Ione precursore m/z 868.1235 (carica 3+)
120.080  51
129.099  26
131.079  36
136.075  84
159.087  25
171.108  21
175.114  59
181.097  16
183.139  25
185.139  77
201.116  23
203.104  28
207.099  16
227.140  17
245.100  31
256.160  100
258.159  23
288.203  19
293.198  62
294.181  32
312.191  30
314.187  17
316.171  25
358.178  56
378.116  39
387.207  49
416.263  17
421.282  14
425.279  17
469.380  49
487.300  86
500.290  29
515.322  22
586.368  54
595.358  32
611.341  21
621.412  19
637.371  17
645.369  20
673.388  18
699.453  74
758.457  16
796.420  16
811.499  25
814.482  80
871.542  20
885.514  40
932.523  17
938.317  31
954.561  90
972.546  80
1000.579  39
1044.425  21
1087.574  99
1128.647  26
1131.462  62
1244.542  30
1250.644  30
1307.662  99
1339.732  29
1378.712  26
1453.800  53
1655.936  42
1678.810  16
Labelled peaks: 288.203 y2; 416.263 y3; 487.300 y4; 586.368 y5; 699.453 y6; 814.482 y7; 885.514 y8; 972.546 y9; 1087.574 y10; 1250.644 y11; 1307.662 y12; 1378.712 y13; 1678.810 y16; 387.207 b4; 500.290 b5; 294.181 internal LPT-H2O; 312.191 internal LPT; 316.171 internal LAM; 425.279 internal LPTI; 611.341 internal PTIIAD; 136.075 imm(Y)
ID: ALAMLPTIIADNAGYDSADLVAQLR (98%)
Calculated mass: 2601.3472 Da | Matched intensity: 41% | Backbone bonds with an ion: 15 of 24 | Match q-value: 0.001 | Order not shown by the fragments: A1-M4, P6-I9, A10-N12, L24-R25

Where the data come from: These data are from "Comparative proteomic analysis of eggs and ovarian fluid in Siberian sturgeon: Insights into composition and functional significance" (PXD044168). This one is from Acipenser baerii. The protein sample was treated with trypsin for digestion. The instrument in this experiment was Orbitrap Exploris 480.